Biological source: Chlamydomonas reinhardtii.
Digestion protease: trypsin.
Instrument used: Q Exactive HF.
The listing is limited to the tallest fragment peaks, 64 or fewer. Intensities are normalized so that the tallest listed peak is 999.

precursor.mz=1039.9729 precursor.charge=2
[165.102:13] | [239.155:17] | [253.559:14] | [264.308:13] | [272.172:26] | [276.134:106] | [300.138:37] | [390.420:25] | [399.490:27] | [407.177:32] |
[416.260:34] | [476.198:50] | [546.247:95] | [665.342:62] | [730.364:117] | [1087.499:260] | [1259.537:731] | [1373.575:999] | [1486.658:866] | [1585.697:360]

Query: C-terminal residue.
Arginine [R].

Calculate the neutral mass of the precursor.
2077.931 Da, where the mass equals 2 times (m/z − 1.00728).

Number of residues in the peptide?
It has 18 residues.

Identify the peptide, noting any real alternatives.
FQMSVINGDQNDAINC(+57.02)PR
Probability correct: 0.99

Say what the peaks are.
1373.58 (y12); 1486.66 (y13); 1259.54 (y11); 1087.50 (y9); 730.36 (y6); 276.13 (b2); 546.25 (y4); 476.20 (b4-18); 407.18 (b3); 272.17 (y2)

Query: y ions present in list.
y2, y4, y6, y9, y11, y12 and y13.